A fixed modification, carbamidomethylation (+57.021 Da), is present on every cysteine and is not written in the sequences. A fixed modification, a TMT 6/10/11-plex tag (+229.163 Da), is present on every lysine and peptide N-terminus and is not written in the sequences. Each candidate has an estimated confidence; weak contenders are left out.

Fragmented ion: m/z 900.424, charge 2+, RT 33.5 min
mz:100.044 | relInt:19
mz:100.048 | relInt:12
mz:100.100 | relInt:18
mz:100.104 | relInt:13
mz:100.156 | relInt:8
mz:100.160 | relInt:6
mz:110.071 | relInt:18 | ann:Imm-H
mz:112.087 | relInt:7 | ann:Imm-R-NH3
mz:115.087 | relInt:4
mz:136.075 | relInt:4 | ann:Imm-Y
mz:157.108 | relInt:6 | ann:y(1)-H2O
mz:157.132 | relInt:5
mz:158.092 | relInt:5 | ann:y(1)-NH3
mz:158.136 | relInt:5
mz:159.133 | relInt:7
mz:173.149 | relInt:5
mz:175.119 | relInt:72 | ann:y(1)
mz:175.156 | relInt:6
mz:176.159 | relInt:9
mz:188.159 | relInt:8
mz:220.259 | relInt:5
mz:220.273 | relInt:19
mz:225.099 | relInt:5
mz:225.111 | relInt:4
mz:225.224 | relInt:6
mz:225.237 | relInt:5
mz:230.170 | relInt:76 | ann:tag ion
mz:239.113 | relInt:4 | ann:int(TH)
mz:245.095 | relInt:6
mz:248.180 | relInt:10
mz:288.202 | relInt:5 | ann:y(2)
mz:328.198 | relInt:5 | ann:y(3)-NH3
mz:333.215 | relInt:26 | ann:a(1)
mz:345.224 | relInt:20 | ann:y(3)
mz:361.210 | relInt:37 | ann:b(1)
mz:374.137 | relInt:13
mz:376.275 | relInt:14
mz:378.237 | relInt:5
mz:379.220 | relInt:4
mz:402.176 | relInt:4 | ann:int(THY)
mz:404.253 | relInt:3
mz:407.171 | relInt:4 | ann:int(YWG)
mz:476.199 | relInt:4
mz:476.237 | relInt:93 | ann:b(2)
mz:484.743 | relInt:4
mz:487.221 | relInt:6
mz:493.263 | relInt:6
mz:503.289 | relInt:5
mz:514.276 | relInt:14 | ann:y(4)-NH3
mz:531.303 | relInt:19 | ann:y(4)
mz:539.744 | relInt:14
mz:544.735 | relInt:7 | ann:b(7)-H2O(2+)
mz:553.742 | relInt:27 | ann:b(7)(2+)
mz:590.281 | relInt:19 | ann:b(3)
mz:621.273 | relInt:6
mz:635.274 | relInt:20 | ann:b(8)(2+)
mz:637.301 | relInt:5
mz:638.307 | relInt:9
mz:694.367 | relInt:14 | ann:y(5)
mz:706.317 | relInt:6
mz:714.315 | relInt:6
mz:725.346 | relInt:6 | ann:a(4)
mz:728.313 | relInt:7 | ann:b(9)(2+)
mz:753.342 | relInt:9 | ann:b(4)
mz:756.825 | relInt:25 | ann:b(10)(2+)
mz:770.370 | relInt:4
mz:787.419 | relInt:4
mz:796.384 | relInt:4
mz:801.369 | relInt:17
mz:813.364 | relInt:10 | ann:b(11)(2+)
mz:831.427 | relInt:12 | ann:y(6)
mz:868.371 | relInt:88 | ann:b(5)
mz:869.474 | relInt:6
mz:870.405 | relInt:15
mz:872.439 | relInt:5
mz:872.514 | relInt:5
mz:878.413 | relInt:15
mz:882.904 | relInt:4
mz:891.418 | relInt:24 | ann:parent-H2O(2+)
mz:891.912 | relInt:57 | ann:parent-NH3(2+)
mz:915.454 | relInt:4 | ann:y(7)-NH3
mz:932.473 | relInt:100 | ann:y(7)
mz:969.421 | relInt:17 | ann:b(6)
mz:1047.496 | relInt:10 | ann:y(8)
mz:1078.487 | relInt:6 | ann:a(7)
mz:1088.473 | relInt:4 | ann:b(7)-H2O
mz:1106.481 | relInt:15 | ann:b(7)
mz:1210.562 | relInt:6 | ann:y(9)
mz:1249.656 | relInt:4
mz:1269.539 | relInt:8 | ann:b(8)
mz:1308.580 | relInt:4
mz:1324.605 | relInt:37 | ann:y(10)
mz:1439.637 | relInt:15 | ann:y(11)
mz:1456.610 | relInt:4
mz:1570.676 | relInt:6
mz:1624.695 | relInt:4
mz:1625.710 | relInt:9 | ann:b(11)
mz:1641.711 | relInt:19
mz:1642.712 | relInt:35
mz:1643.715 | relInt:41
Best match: MDNYDTHYWGLR
Est. probability: 99%
Modified residues: only the fixed ones
Explained intensity: 66%
Cleavages seen: 11 of 11
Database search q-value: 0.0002
Precursor neutral mass: 1798.833 Da
Order not fixed by the main ion series: none

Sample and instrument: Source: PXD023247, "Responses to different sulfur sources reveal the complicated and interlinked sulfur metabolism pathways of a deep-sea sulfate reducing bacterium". Species of origin: Oceanidesulfovibrio marinus. The sample: run type: fraction series; strain: CS1; material: cells. Protein cleavage by trypsin. Instrument: Q Exactive Plus (fragmentation by HCD).